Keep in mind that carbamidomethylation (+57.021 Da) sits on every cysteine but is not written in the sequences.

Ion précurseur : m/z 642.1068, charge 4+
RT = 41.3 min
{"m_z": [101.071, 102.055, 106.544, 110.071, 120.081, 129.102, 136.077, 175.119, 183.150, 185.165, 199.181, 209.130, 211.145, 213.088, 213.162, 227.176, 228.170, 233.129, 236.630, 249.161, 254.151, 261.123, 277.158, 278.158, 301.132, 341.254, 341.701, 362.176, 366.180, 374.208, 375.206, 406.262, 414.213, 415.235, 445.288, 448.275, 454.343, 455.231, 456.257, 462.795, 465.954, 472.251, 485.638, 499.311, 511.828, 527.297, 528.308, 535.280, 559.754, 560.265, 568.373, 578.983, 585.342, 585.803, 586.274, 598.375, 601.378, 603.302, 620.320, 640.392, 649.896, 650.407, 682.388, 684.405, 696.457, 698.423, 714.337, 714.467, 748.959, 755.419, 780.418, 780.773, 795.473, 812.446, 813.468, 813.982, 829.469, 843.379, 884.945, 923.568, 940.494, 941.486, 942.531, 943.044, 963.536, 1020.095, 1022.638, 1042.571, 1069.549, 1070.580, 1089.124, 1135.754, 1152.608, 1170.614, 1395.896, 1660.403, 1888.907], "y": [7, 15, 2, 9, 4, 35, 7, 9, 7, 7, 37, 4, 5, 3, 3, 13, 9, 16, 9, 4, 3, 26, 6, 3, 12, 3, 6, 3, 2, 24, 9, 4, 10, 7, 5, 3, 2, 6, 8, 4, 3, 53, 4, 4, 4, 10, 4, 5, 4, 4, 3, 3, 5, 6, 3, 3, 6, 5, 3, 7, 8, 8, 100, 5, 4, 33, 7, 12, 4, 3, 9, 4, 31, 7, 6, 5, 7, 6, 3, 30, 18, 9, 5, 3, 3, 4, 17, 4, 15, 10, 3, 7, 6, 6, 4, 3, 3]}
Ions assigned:
- 175.119: y1
- 375.206: y3
- 472.251: y4
- 236.630: y4^2
- 585.342: y5
- 682.388: y6
- 341.701: y6^2
- 795.473: y7
- 923.568: y8
- 1022.638: y9
- 511.828: y9^2
- 568.373: y10^2
- 649.896: y11^2
- 698.423: y12^2
- 465.954: y12^3
- 748.959: y13^2
- 813.468: y14^2
- 963.536: y17^2
- 780.418: y20^3
- 227.176: b2
- 527.297: b4
- 640.392: b5
- 755.419: b6
- 812.446: b7
- 940.494: b8
- 1069.549: b9
- 535.280: b9^2
- 585.803: b10^2
- 942.531: b16^2
- 455.231: y4-NH3
- 199.181: a2
- 499.311: a4
- 183.150: internal-LP-CO
- 185.165: internal-LV-CO
- 211.145: internal-LP
- 213.162: internal-LV
- 249.161: internal-IY-CO
- 277.158: internal-IY
- 301.132: internal-YH
- 362.176: internal-TPY
- 366.180: internal-HLD
- 374.208: internal-PYL
- 454.343: internal-LVKL
- 601.378: internal-PYLVK
- 101.071: imm(Q)
- 102.055: imm(E)
- 110.071: imm(H)
- 136.077: imm(Y)
Possible identities:
1. IIYHLDGQETPYLVKLPLPAER [firm, 99%]
Theoretical neutral mass: 2564.4003 Da | Error: -0.8 ppm | Matched intensity: 66% | Bond coverage: 18 of 21 | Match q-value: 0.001 | From protein: Segment polarity protein dishevelled homolog DVL-3 (DVL3, Q92997) | Location: 6-27 | Order not shown by the fragments: Y3-H4, A20-E21

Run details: Species: Homo sapiens. Sample conditions: strain: HEK293T; material: cells, anti-FLAG immunoprecipitate (DVL3 gel band); genotype: FLAG-DVL3 overexpression; treatment: Aurora A co-expression; extract: unenriched digest. Proteins were digested with trypsin. Setup: LTQ Orbitrap Elite, HCD.